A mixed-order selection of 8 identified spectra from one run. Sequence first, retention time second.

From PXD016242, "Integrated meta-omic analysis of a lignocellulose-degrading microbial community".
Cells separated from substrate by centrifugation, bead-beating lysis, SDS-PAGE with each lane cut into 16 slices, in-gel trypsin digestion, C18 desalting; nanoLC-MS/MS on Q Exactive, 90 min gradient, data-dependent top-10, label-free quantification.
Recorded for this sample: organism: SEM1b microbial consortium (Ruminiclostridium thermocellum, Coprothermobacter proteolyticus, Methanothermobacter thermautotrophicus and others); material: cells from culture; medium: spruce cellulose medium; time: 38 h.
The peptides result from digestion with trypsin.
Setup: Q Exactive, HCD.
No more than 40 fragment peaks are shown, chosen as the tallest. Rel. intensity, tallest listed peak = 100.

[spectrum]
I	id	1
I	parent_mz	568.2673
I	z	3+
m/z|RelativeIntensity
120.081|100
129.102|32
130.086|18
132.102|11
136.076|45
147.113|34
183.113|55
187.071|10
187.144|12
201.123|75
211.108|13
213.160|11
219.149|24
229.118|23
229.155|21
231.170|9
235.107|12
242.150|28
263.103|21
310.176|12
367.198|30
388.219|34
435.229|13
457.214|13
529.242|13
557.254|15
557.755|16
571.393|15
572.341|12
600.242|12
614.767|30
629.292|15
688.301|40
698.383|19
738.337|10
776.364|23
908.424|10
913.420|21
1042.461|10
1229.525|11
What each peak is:
y1 +K 147.113
y2 +Y 310.176
y3 +G 367.198
y5 +FD 629.292
y6 +F 776.364
y7 +H 913.420
y7^2 457.214
y8 +E 1042.461
y9^2 +A 557.254
y10^2 +D 614.767
y11^2 +F 688.301
b2 +EV 229.118
y1-18 129.102
y1-17 130.086
b2-18 211.108
a2 201.123
internal DA 187.071
internal FD-28 235.107
internal FD 263.103
imm(F) 120.081
imm(Y) 136.076
y9^2 isotope 557.755
Top candidate: EVVFDAEHFFDGYK
Reliability: confident
Eluted at 44.0 min

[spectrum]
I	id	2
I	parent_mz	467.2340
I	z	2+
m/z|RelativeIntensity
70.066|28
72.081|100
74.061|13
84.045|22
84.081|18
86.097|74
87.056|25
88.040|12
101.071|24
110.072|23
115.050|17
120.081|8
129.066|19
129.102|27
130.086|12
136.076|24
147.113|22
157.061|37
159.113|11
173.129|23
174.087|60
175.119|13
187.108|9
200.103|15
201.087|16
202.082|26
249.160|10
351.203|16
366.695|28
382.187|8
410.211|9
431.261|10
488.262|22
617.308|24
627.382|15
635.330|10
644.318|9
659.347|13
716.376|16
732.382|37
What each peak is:
y1 +K 147.113
y3 +GF 351.203
y4 +H 488.262
y5 +F 635.330
y6 +P 732.382
y6^2 366.695
y7^2 +S 410.211
b2 +NS 202.082
y1-18 129.102
y1-17 130.086
a1 87.056
a2 174.087
internal PFH 382.187
imm(P) 70.066
imm(K-17) 84.081
imm(H) 110.072
imm(F) 120.081
Top candidate: NSPFHGFK
Reliability: confident
Eluted at 15.3 min

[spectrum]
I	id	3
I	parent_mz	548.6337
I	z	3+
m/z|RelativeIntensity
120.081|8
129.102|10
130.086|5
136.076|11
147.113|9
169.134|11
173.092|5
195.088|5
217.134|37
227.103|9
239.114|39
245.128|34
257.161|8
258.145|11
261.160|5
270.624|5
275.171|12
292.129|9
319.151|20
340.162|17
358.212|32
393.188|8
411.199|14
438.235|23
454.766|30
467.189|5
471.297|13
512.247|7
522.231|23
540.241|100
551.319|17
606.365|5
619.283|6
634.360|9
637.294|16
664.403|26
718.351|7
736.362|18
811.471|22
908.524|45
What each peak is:
y1 +K 147.113
y2 +Q 275.171
y3 +Y 438.235
y4 +L 551.319
y5 +L 664.403
y6 +F 811.471
y7 +P 908.524
y7^2 454.766
b2 +TH 239.114
b3 +T 340.162
b4 +A 411.199
b5 +E 540.241
b5^2 270.624
b6 +P 637.294
b6^2 319.151
b7 +V 736.362
y1-18 129.102
y1-17 130.086
y2-18 257.161
y2-17 258.145
b4-18 393.188
b5-18 522.231
b6-18 619.283
b7-18 718.351
a5 512.247
internal TA 173.092
internal PF-28 217.134
internal EP 227.103
internal PF 245.128
internal FL 261.160
internal YQ 292.129
internal PFL 358.212
internal PFLL 471.297
internal PFLLY 634.360
imm(F) 120.081
imm(Y) 136.076
Top candidate: THTAEPVPFLLYQK
Reliability: confident
Eluted at 31.5 min

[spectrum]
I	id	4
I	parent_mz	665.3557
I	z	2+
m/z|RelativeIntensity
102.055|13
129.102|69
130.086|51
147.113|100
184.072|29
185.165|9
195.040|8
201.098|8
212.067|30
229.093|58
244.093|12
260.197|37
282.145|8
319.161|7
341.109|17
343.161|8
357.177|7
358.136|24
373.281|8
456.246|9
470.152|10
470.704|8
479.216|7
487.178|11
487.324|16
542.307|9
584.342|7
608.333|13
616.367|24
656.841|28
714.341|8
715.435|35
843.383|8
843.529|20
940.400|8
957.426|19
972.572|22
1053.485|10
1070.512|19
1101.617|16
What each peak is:
y1 +K 147.113
y2 +I 260.197
y3 +L 373.281
y4 +N 487.324
y5 +E 616.367
y6 +V 715.435
y7 +K 843.529
y8 +E 972.572
y9 +E 1101.617
y10^2 +N 608.333
b2 +NN 229.093
b3 +E 358.136
b4 +E 487.178
b6 +KV 714.341
b7 +E 843.383
b8 +N 957.426
b8^2 479.216
b9 +L 1070.512
y1-18 129.102
y1-17 130.086
y9-18^2 542.307
b2-17 212.067
b3-17 341.109
b4-17 470.152
b8-17 940.400
b8-17^2 470.704
b9-17 1053.485
a2 201.098
parent-17^2 656.841
internal NE 244.093
internal VEN 343.161
internal ENL 357.177
internal VENL 456.246
imm(E) 102.055
Top candidate: NNEEKVENLIK
Reliability: confident
Eluted at 17.0 min

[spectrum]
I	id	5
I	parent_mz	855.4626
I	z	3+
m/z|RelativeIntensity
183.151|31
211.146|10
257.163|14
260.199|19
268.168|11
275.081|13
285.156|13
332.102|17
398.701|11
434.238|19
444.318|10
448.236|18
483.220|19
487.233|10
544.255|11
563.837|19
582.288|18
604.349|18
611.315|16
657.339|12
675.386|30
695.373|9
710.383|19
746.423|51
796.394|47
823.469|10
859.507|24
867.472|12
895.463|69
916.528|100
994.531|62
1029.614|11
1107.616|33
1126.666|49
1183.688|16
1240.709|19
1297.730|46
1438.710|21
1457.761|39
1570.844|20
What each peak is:
y2 +LK 260.199
y4 +AI 444.318
y5 +C(+57.02) 604.349
y6 +A 675.386
y7 +A 746.423
y8 +I 859.507
y9 +G 916.528
y10 +I 1029.614
y11 +P 1126.666
y11^2 563.837
y12 +G 1183.688
y13 +G 1240.709
y14 +G 1297.730
y15 +C(+57.02) 1457.761
y16 +I 1570.844
b4 285.156
b9 796.394
b9^2 398.701
b10 +V 895.463
b10^2 448.236
b11 +V 994.531
b12 +I 1107.616
b16 1438.710
a4 257.163
a10 867.472
internal GPI 268.168
internal C(+57.02)GG 275.081
internal C(+57.02)GGG 332.102
internal PGDNV 483.220
internal PGDNVV 582.288
Top candidate: GGGIKPGDNVVIC(+57.02)GGGPIGIAAC(+57.02)AILK
Reliability: confident
Eluted at 46.7 min

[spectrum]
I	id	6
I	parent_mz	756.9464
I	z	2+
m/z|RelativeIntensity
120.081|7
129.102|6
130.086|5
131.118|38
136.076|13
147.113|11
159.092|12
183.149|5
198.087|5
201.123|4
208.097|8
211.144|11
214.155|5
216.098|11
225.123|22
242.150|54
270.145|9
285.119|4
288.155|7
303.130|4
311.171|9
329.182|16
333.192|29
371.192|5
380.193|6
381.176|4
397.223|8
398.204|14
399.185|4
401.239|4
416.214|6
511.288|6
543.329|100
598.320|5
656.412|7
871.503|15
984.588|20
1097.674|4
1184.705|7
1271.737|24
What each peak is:
y1 +K 147.113
y2 +W 333.192
y4 +PL 543.329
y5 +I 656.412
y7 +NT 871.503
y8 +L 984.588
y9 +I 1097.674
y10 +S 1184.705
y11 +S 1271.737
b2 +IQ 242.150
b3 +S 329.182
b4 +S 416.214
y1-18 129.102
y1-17 130.086
b2-17 225.123
b3-18 311.171
b4-18 398.204
b4-17 399.185
b5-18 511.288
a2 214.155
internal IP-28 183.149
internal QS-18 198.087
internal SI 201.123
internal IP 211.144
internal QS 216.098
internal SSI-18 270.145
internal QSS-18 285.119
internal SSI 288.155
internal QSS 303.130
internal PLW 397.223
internal SSIL 401.239
imm(W) 159.092
Top candidate: IQSSILNTIPLWK
Reliability: confident
Eluted at 49.9 min

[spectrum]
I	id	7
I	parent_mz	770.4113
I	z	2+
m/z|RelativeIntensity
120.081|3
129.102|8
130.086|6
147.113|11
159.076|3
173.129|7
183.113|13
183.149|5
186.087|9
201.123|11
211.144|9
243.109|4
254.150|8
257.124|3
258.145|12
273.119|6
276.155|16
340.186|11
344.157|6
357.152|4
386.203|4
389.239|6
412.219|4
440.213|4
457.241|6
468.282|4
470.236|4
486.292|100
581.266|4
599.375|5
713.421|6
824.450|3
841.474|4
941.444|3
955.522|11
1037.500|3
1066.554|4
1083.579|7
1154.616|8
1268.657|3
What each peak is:
y1 +K 147.113
y2 +E 276.155
y3 +L 389.239
y4 +P 486.292
y5 +I 599.375
y6 +N 713.421
y7 +Q 841.474
y8 +N 955.522
y9 +Q 1083.579
y10 +A 1154.616
y11 +N 1268.657
b2 +LS 201.123
b4 +AN 386.203
b5 +A 457.241
b9 941.444
y1-18 129.102
y1-17 130.086
y2-18 258.145
y4-18 468.282
y7-17 824.450
y9-17 1066.554
b2-18 183.113
b3-18 254.150
b5-17 440.213
b10-17 1037.500
a2 173.129
internal SA 159.076
internal IP-28 183.149
internal AN 186.087
internal IP 211.144
internal QN 243.109
internal ANA 257.124
internal SAN 273.119
internal PLE 340.186
internal SANA 344.157
internal NQN 357.152
internal NQNI 470.236
Top candidate: LSANAQNQNIPLEK
Reliability: confident
Eluted at 18.6 min

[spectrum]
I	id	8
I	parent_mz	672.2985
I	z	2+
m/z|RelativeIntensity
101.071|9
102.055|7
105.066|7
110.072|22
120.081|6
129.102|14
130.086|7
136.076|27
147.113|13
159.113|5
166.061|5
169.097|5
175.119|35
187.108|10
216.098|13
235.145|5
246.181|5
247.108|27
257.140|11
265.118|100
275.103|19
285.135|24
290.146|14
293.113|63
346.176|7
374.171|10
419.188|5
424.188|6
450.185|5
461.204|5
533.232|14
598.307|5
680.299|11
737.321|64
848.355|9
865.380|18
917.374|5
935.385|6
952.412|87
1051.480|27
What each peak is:
y1 +R 175.119
y2 +D 290.146
y3 +E 419.188
y4 +N 533.232
y5 +F 680.299
y6 +G 737.321
y7 +Q 865.380
y8 +S 952.412
y9 +V 1051.480
b2 +EY 293.113
y7-17 848.355
y7-18^2 424.188
y8-17 935.385
b2-18 275.103
b3-18 374.171
b4-18 461.204
a1 102.055
a2 265.118
internal VS-28 159.113
internal VS-18 169.097
internal VS 187.108
internal SQ 216.098
imm(Q) 101.071
imm(F) 120.081
imm(Y) 136.076
Top candidate: EYVSQGFNEDR
Reliability: confident
Eluted at 16.6 min